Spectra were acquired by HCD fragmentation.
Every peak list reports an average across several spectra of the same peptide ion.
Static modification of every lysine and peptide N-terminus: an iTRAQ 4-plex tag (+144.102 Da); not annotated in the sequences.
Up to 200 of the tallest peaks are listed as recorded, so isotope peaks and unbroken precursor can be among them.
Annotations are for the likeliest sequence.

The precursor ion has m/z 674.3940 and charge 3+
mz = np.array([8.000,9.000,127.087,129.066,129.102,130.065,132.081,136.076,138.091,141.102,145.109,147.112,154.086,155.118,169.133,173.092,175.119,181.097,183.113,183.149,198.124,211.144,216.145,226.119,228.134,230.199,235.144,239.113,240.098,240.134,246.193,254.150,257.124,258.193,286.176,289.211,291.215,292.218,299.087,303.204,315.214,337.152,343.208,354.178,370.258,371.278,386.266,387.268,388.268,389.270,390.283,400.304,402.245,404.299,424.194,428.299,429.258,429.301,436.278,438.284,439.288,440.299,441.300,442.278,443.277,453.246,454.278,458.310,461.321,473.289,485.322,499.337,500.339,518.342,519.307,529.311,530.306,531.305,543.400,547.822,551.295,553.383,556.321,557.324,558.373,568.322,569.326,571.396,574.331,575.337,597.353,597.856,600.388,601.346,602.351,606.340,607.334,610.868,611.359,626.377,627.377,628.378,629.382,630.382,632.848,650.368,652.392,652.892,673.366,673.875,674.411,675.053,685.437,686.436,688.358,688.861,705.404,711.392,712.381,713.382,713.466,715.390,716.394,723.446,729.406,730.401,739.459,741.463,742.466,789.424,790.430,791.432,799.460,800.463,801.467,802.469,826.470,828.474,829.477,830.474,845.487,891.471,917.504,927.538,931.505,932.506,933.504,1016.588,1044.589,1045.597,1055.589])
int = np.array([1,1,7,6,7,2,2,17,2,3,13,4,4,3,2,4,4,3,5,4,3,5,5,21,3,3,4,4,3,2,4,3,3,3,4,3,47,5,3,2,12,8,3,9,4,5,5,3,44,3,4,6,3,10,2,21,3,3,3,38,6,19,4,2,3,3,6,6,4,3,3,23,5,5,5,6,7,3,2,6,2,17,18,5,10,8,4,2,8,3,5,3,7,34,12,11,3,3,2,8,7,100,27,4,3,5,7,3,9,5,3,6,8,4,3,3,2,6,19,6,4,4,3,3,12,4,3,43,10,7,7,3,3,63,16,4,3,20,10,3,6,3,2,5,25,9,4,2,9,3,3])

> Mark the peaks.
291.22 [y1 +K], 438.28 [y2 +F], 601.35 [y3 +Y], 729.41 [y4 +Q], 828.47 [y5 +V], 927.54 [y6 +V], 216.15 [b1 +A], 315.21 [b2 +V], 428.30 [b3 +L], 499.34 [b4 +A], 628.38 [b5 +E], 741.46 [b6 +L], 711.39 [y4-18], 712.38 [y4-17], 723.45 [b6-18], 400.30 [a3], 600.39 [a5], 713.47 [a6], 183.15 [int. LP-28], 198.12 [int. PQ-28], 211.14 [int. LP], 226.12 [int. PQ], 228.13 [int. QV], 257.12 [int. QQ], 354.18 [int. PQQ], 453.25 [int. PQQV], 136.08 [imm(Y)], 145.11 [whole tag], 292.22 [y1 isotope], 429.30 [b3 isotope], 439.29 [y2 isotope], 500.34 [b4 isotope], 602.35 [y3 isotope], 629.38 [b5 isotope], 630.38 [b5 2nd isotope], 713.38 [y4-17 isotope], 730.40 [y4 isotope], 742.47 [b6 isotope], 829.48 [y5 isotope], 830.47 [y5 2nd isotope]

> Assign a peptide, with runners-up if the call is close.
AVLAELPQQVVQYFK
ID confidence: near certain
Could also be: -

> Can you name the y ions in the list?
y1, y2, y3, y4, y5 and y6.

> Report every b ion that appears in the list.
b1, b2, b3, b4, b5 and b6.